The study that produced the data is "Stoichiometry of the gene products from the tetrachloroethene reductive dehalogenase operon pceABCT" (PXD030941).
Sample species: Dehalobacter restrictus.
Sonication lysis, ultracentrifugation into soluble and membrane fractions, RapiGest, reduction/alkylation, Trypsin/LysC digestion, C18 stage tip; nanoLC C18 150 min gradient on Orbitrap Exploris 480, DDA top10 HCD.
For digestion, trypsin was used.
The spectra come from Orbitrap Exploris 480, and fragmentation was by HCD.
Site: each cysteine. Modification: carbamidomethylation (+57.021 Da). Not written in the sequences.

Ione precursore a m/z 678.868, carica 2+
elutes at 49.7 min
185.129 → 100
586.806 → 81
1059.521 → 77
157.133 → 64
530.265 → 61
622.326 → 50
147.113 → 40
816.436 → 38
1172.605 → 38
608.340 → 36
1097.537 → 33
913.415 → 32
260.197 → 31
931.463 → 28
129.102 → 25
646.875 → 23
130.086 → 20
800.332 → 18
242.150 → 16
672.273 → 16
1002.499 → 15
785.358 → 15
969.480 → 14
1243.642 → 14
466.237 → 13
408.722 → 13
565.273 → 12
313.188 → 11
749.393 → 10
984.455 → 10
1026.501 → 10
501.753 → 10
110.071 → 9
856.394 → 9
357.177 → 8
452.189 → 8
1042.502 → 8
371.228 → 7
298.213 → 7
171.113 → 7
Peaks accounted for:
H immonium 110.071
y1-H2O 129.102
y1-NH3 130.086
y1 147.113
a2 157.133
internal-LG 171.113
b2 185.129
internal-QL 242.150
y2 260.197
b3 298.213
internal-ALGA 313.188
internal-LGAD 357.177
y3-NH3 371.228
y7++ 408.722
y8++ 466.237
y9++ 501.753
y10++ 530.265
y11++ 586.806
y5 608.340
y12++ 622.326
b8 749.393
y7 816.436
y8 931.463
b10 969.480
y9 1002.499
y10-NH3 1042.502
y10 1059.521
b11 1097.537
y11 1172.605
y12 1243.642
First choice: IALGADHAGYQLK (high)
Chemical formula: C61H97N17O18 | Explained intensity: 85% | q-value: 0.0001 | Neutral mass: 1355.721 Da | Order taken from the database: H7-A8, G9-Y10